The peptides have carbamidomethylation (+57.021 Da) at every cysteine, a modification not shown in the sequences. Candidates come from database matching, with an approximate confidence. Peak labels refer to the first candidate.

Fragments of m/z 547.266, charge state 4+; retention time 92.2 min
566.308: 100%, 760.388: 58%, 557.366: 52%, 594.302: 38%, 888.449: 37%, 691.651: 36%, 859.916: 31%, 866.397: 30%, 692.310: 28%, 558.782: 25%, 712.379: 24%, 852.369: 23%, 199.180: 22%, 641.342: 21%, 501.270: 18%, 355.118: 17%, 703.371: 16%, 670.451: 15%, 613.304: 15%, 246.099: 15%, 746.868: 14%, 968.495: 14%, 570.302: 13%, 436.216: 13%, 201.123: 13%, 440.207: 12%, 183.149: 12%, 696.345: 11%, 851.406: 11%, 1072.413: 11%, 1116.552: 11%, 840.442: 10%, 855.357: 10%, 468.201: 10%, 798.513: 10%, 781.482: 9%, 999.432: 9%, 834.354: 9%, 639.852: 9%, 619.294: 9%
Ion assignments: {"y4": 566.31, "y5 +H": 703.37, "y6 +G": 760.39, "y7 +Q": 888.45, "y8++ +I": 501.27, "y9 +D": 1116.55, "y9++": 558.78, "y10++ +A": 594.30, "y12++ +GF": 696.35, "y13++ +T": 746.87, "y15++ +PQ[+0.9840]": 859.92, "y16+++ +H": 619.29, "y18+++ +GC": 691.65, "b4": 468.20, "b8": 852.37, "b9 +F": 999.43, "y7-NH3++": 436.22, "y15-NH3++": 851.41, "b8-H2O": 834.35, "a4": 440.21, "int. GCH": 355.12}
Best hit: LGCHPQ[+0.9840]TGFADIQGHPFFR (prob. 0.98)
Formula: C99H140N28O27S
Explained intensity: 61%
Protein: Protein kinase C iota type (PRKCI, P41743)
Location: 505-523
Neutral mass: 2185.035 Da

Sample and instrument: Sampled organism(s): Homo sapiens. Sample conditions: run type: fraction series; material: cell lysate tryptic digest; method: 2D SCX-RP UHPLC-MS/MS, long gradients; fraction: SCX 500 mM salt step. The proteins were cleaved with trypsin. Fragmented using HCD.